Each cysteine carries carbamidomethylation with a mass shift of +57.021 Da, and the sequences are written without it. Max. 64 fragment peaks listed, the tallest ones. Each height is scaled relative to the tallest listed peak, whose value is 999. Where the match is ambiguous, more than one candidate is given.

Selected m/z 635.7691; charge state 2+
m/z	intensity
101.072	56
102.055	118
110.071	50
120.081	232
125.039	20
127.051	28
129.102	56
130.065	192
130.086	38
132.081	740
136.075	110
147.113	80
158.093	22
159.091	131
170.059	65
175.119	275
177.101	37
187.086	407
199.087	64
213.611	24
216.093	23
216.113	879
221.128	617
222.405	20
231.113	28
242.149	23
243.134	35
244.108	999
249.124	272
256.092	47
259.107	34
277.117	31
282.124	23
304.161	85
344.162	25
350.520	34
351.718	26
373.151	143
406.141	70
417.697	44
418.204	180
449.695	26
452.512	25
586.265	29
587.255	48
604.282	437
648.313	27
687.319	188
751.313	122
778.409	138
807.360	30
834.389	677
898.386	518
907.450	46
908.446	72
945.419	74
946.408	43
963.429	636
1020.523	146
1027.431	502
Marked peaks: 175.119 is y1, 304.161 is y2, 418.204 is y3, 604.282 is y4, 751.313 is y5, 898.386 is y6, 449.695 is y6++, 1027.431 is y7, 244.108 is b2, 373.151 is b3, 158.093 is y1-NH3, 587.255 is y4-NH3, 687.319 is y5-CH4SO, 834.389 is y6-CH4SO, 417.697 is y6-CH4SO++, 963.429 is y7-CH4SO, 216.113 is a2, 249.124 is internal EF-CO, 259.107 is internal EF-H2O, 277.117 is internal EF, 102.055 is imm. E, 120.081 is imm. F, 159.091 is imm. W
Shortlist:
1. GWEFM[Oxidation]WNER: 99%
PTMs: oxidation on M5; Chemical formula: C58H75N15O16S; Explained intensity: 65%; Cleavages seen: 7 of 8; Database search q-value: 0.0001; Precursor neutral mass: 1269.524 Da

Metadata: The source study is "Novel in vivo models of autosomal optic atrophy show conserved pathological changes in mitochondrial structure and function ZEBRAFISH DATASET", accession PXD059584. Sample origin: Danio rerio. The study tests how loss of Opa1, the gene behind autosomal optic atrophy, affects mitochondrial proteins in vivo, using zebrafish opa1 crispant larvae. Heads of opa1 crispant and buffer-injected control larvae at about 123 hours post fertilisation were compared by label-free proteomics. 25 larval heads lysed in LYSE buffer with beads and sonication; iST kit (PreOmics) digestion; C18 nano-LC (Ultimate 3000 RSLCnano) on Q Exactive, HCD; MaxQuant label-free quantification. Sample conditions: material: larval heads. The protease here was trypsin. MS/MS acquired on Q Exactive. Fragments with a clear isotope pattern were recalculated as singly charged ions.